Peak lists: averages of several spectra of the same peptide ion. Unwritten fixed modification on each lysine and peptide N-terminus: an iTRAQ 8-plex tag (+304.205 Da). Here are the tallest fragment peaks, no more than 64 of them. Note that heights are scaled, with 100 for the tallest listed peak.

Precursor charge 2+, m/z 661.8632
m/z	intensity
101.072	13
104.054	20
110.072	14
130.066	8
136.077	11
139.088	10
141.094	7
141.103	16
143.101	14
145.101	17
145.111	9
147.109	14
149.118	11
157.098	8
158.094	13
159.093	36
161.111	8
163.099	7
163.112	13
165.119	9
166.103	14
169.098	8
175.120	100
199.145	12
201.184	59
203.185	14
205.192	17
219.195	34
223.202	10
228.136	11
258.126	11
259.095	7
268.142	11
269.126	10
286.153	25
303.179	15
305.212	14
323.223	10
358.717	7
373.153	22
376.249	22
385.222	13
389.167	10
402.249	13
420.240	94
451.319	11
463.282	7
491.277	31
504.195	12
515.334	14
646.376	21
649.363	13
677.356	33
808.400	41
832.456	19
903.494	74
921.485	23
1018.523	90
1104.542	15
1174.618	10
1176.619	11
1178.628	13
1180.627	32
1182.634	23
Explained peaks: 175.120 [y1+] | 420.240 [b1+] | 903.494 [y7+] | 808.400 [b4+] | 159.093 [Imm-W] | 677.356 [b3+] | 491.277 [b2+] | 286.153 [y2-NH3+] | 921.485 [b5+] | 646.376 [y5+] | 104.054 [Imm-M] | 832.456 [y6+] | 303.179 [y2+] | 305.212 [intact tag] | 515.334 [y4+] | 402.249 [y3+] | 158.094 [y1-NH3+] | 649.363 [a3+] | 385.222 [y3-NH3+] | 101.072 [Imm-Q] | 228.136 [int VQ] | 258.126 [int AW] | 389.167 [int AWM] | 463.282 [a2+]
Candidates:
#1 DAWMIVQR (99%)
Calculated mass: 1321.7119 Da | Bonds covered: 7 of 7 | From protein: Hydrogenase-2 large chain (hybC, P0ACE0) | Protein positions: 52-59

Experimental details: Biological source: Escherichia coli. Peptide fragmentation: HCD.